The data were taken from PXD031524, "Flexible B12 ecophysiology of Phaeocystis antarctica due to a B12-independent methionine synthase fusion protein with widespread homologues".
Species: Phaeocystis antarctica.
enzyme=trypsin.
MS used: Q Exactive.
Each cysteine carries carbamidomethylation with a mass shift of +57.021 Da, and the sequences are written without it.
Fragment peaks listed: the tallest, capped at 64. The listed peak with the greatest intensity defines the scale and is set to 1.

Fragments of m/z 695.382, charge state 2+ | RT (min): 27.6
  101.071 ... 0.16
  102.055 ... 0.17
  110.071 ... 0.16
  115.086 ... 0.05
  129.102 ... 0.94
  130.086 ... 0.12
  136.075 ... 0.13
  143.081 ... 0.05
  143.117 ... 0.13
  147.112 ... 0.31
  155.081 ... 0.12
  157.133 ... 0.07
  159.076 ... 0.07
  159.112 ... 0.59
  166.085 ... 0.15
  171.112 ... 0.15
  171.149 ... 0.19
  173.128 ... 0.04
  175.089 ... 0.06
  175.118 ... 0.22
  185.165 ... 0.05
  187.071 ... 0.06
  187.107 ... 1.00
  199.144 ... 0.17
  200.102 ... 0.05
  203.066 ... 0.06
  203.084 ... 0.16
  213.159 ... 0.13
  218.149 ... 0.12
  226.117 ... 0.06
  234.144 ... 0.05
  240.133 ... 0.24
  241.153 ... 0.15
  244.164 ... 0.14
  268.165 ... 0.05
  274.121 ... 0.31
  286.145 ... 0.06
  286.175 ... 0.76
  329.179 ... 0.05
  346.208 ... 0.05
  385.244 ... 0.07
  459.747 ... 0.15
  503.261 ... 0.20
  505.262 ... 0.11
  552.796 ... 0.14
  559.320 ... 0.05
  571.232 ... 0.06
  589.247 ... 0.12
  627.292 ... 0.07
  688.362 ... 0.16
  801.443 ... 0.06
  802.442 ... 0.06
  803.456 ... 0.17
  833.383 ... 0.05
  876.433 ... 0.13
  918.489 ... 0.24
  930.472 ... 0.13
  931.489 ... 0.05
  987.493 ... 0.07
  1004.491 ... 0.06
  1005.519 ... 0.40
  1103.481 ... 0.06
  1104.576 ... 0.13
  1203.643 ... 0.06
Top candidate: SVVVSN[Deamidated]GKLEAASK
Estimated probability: 0.99
Mods: deamidation on N6 | Elemental formula: C59H104N16O22 | Backbone bonds with an ion: 8 of 13 | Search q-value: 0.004 | Taxon: Phaeocystis antarctica
Explained peaks:
102.055,imm. E
115.086,internal AA-CO
129.102,y1-H2O
130.086,y1-NH3
143.081,internal AA
147.112,y1
159.076,internal AS
159.112,a2
171.149,internal VV-CO
187.107,b2
199.144,internal VV
203.066,internal SN[Deamidated]
234.144,y2
268.165,b3-H2O
286.175,b3
385.244,b4
459.747,y9(2+)
503.261,y10(2+)
505.262,y5
552.796,y11(2+)
627.292,b7-NH3
803.456,y8
918.489,y9
1005.519,y10
1104.576,y11
1203.643,y12